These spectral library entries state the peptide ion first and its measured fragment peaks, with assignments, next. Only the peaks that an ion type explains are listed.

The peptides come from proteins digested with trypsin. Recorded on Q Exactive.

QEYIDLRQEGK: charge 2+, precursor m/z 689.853
129.102(0.81) = y1-H2O
130.086(0.12) = y1-NH3
136.076(0.95) = imm. Y
147.113(0.13) = y1
159.076(0.04) = internal EG-CO
186.123(0.10) = y2-H2O
187.072(0.08) = internal EG
187.108(0.08) = y2-NH3
201.123(0.07) = internal ID-CO
204.134(0.32) = y2
229.118(0.07) = internal ID
230.113(0.35) = a2
240.098(0.57) = b2-H2O
241.081(0.26) = b2-NH3
258.109(0.37) = b2
270.192(0.05) = internal LR
315.167(0.10) = y3-H2O
365.713(0.11) = y6++
392.180(0.09) = internal YID
403.161(0.24) = b3-H2O
404.145(0.17) = b3-NH3
421.171(0.20) = b3
443.226(0.07) = y4-H2O
444.208(0.08) = y4-NH3
461.236(0.05) = y4
479.770(0.05) = y8++
516.242(0.08) = b4-H2O
527.296(0.11) = internal LRQE
561.299(0.07) = y9++
579.283(0.06) = b9-H2O++
600.309(0.06) = y5-NH3
616.803(0.08) = b10++
617.335(0.22) = y5
631.271(0.19) = b5-H2O
680.845(0.20) = p-H2O++
681.345(0.29) = p-NH3++
712.413(0.07) = y6-H2O
713.397(0.13) = y6-NH3
730.421(1.00) = y6
827.443(0.11) = y7-H2O
828.424(0.16) = y7-NH3
845.447(0.72) = y7
901.446(0.08) = b7-NH3
958.533(0.30) = y8
1104.578(0.07) = y9-NH3
1121.594(0.43) = y9
1158.546(0.07) = b9-NH3
1250.642(0.07) = y10
Conf.: 99%

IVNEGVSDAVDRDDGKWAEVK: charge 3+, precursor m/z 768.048
129.102(0.46) = y1-H2O
130.086(0.10) = y1-NH3
147.113(0.14) = y1
157.097(0.04) = internal GV
159.091(0.13) = imm. W
169.098(0.04) = internal VS-H2O
171.113(0.03) = internal AV
173.092(0.04) = internal AE-CO
185.165(1.00) = a2
186.124(0.05) = internal GK
187.072(0.05) = internal EG
187.108(0.04) = internal VS
201.088(0.06) = internal AE
201.123(0.07) = internal EV-CO
213.160(0.37) = b2
214.119(0.10) = internal VN
216.098(0.15) = internal NE-CO
226.082(0.14) = internal NE-H2O
226.119(0.03) = internal GVS-H2O
228.171(0.04) = y2-H2O
229.119(0.04) = internal EV
244.093(0.36) = internal NE
244.129(0.03) = internal GVS
246.181(0.26) = y2
268.129(0.04) = internal EGV-H2O
274.103(0.04) = internal SDA
283.103(0.03) = internal NEG-H2O
286.140(0.03) = internal EGV
301.114(0.26) = internal NEG
327.203(0.14) = b3
343.162(0.04) = internal VNE
357.215(0.13) = y3-H2O
375.223(0.07) = y3
387.164(0.09) = internal DRD
400.183(0.08) = internal VNEG
446.261(0.17) = y4
486.233(0.03) = internal VDRD
602.310(0.04) = y10++
632.341(0.13) = y5
744.875(0.16) = y13++
802.389(0.03) = y14++
817.454(0.13) = y7
845.905(0.17) = y15++
895.444(0.04) = y16++
915.436(0.08) = y17-NH3++
923.949(0.22) = y17++
979.469(0.04) = y18-H2O++
988.477(0.06) = y18++
1036.980(0.08) = y19-NH3++
1045.492(0.18) = y19++
1095.033(0.04) = y20++
1203.601(0.05) = y10
Conf.: 99%